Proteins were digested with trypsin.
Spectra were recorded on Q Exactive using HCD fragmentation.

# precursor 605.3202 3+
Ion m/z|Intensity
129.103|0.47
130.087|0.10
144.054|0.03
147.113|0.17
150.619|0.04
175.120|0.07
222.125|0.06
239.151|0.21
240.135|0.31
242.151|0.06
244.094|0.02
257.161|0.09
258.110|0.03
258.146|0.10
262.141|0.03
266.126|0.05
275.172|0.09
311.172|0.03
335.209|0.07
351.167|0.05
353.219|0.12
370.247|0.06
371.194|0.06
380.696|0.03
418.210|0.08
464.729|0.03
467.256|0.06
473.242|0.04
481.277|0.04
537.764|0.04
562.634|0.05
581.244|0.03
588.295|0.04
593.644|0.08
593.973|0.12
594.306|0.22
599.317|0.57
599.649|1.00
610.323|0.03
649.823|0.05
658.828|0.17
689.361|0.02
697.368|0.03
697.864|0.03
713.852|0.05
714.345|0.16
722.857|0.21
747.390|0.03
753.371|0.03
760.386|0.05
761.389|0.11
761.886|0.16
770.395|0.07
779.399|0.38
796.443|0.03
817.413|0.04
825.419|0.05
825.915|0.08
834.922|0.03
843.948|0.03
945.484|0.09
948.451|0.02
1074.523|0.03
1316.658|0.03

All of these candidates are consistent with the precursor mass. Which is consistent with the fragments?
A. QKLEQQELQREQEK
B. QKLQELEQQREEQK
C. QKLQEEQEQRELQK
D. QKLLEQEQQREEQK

Answer: B
The b and y ion matches total 8 for A, 16 for B, 11 for C and 13 for D.

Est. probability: 0.99
Peak assignments: 129.103 y1-H2O, 130.087 y1-NH3, 147.113 y1, 239.151 b2-H2O, 240.135 b2-NH3, 242.151 internal LQ, 257.161 b2, 258.110 internal QE, 258.146 y2-NH3, 275.172 y2, 353.219 b3-NH3, 370.247 b3, 371.194 internal LQE, 464.729 y7-NH3++, 473.242 y7++, 481.277 b4-NH3, 537.764 y8++, 562.634 y13+++, 594.306 y9++, 599.317 precursor-H2O+++, 599.649 precursor-NH3+++, 610.323 b5-NH3, 649.823 y10-H2O++, 658.828 y10++, 689.361 y5, 713.852 y11-H2O++, 714.345 y11-NH3++, 722.857 y11++, 761.389 b12-H2O++, 761.886 b12-NH3++, 770.395 b12++, 779.399 y12++, 817.413 y6, 825.419 b13-H2O++, 825.915 b13-NH3++, 945.484 y7, 1074.523 y8, 1316.658 y10